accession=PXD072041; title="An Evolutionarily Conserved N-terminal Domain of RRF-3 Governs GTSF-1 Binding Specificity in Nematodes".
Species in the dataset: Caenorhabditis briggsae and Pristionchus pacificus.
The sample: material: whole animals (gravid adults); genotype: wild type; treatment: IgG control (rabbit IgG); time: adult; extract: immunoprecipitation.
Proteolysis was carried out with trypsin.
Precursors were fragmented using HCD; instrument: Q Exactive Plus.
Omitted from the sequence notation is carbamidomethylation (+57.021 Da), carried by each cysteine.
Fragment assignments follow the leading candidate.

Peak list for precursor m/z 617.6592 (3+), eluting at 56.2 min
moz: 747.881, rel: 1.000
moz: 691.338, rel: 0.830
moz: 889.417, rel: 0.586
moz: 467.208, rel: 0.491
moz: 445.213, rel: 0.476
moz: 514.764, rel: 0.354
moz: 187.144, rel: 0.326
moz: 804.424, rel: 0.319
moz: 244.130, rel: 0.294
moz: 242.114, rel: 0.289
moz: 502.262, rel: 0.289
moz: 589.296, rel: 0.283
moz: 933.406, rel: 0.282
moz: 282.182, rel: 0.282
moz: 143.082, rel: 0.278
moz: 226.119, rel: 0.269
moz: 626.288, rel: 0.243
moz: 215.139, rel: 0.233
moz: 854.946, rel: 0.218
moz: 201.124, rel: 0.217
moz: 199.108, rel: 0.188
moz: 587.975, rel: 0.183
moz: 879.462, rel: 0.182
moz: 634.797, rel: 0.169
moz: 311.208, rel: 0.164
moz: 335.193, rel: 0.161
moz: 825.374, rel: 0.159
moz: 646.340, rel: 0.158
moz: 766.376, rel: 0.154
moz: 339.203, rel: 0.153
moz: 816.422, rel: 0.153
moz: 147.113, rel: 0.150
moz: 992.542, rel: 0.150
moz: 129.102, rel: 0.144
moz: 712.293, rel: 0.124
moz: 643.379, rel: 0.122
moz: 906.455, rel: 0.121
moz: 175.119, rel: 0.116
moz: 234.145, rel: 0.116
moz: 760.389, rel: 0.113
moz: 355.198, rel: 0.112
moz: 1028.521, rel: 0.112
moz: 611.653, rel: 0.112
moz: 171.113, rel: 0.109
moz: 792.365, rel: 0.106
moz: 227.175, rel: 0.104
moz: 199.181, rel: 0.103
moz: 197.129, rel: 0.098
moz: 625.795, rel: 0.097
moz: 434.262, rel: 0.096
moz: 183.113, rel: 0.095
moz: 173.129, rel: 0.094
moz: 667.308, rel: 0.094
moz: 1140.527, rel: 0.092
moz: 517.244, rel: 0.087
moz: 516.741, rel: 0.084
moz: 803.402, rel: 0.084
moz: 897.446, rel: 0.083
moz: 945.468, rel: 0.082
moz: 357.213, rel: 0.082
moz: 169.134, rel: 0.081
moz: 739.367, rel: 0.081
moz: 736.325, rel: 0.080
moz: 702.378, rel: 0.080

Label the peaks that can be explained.
y1 +K: 147.113
y2 +S: 234.145
y3 +T: 335.193
y4 +V: 434.262
y6 +PD: 646.340
y7 +N: 760.389
y8 +H: 897.446
y10 +NE: 1140.527
y11 2+ +Q: 634.797
y12 2+ +L: 691.338
y13 2+ +L: 747.881
y14 2+ +L: 804.424
y15 2+ +T: 854.946
b2 +AA: 143.082
b3 +T: 244.130
b4 +L: 357.213
y1-H2O: 129.102
y11-H2O 2+: 625.795
y11-NH3 2+: 626.288
y13-NH3 2+: 739.367
b3-H2O: 226.119
b4-H2O: 339.203
precursor-H2O 3+: 611.653

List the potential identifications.
AATLLLQNEHNPDVTSK
Reliability: 99%